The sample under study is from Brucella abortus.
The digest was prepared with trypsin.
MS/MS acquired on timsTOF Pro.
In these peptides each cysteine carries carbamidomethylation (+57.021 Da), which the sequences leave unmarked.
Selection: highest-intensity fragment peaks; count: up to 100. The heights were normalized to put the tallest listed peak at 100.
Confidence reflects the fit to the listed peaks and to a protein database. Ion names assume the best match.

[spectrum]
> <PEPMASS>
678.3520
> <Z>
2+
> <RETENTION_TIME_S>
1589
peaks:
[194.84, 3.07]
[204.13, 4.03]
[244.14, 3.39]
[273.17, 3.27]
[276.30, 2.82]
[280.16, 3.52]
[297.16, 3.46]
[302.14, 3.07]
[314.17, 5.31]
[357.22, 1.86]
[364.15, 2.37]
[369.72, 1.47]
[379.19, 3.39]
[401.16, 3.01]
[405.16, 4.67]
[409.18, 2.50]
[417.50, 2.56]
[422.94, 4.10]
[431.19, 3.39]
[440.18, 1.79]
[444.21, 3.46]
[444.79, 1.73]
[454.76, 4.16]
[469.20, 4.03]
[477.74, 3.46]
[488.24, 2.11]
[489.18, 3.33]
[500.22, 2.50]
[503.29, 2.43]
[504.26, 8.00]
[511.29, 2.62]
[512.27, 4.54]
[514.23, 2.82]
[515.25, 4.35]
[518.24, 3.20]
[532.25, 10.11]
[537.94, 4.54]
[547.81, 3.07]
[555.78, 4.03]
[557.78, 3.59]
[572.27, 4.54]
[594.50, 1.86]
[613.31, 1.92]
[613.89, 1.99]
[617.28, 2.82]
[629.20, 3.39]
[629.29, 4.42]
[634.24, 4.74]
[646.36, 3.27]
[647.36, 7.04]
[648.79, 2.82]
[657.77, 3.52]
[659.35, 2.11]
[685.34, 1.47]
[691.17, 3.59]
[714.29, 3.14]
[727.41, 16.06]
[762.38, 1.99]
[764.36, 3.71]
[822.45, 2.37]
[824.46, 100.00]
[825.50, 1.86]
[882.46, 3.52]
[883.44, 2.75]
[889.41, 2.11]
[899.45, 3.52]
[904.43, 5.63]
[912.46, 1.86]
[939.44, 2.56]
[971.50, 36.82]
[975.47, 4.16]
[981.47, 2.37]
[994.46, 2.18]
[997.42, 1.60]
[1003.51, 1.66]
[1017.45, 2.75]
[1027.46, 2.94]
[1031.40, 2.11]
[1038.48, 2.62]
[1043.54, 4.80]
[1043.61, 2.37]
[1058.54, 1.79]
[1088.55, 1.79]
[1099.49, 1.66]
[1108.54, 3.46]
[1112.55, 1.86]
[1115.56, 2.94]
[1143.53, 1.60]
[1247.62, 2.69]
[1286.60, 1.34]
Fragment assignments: 727.41 = y6, 824.46 = y7, 971.50 = y8, 314.17 = b3, 532.25 = b5, 629.29 = b6, 477.74 = y8-NH3 2+, 514.23 = b5-H2O, 646.36 = p-CH4SO 2+
What it could be:
1. EIAAM(ox)PPQVEVR, probability 0.90
Chemical formula: C58H98N16O19S
Monoisotopic mass: 1354.6915 Da
Precursor error: -1.5 ppm
Explained intensity: 43%
From protein: Parvulin-like PPIase (BruAb1_1919, Q57AV6)
Protein positions: 162-173